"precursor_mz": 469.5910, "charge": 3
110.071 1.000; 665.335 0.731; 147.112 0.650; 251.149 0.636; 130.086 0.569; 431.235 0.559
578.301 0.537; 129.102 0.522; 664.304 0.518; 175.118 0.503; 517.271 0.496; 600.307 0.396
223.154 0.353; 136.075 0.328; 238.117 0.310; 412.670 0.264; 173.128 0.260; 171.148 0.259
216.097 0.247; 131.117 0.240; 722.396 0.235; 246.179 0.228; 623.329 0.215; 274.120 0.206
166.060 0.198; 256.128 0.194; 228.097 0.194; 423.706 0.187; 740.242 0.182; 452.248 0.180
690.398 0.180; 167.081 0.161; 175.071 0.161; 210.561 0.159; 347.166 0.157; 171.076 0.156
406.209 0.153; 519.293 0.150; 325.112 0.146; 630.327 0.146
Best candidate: LHTVEHELTTVK
Est. probability: 0.90
Lower-ranked matches: nothing close
PTMs: none
Theoretical neutral mass: 1405.7565 Da
Share of listed intensity explained: 33%
Bond coverage: 5 of 11
Precursor neutral mass: 1405.751 Da
Stretches of unproven order: L1-H2, T3-H6, L8-T10
Fragment assignments: [(110.071, "imm. H"), (129.102, "y1-H2O"), (130.086, "y1-NH3"), (147.112, "y1"), (223.154, "a2"), (246.179, "y2"), (251.149, "b2"), (423.706, "b7++"), (690.398, "y6")]

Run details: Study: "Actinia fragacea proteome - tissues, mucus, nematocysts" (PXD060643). Source organism: Actinia fragacea. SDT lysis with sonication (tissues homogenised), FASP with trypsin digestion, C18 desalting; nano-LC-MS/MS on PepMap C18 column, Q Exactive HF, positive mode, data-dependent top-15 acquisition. Protease for the digest: trypsin. The instrument in this experiment was Q Exactive HF; ions were fragmented by HCD.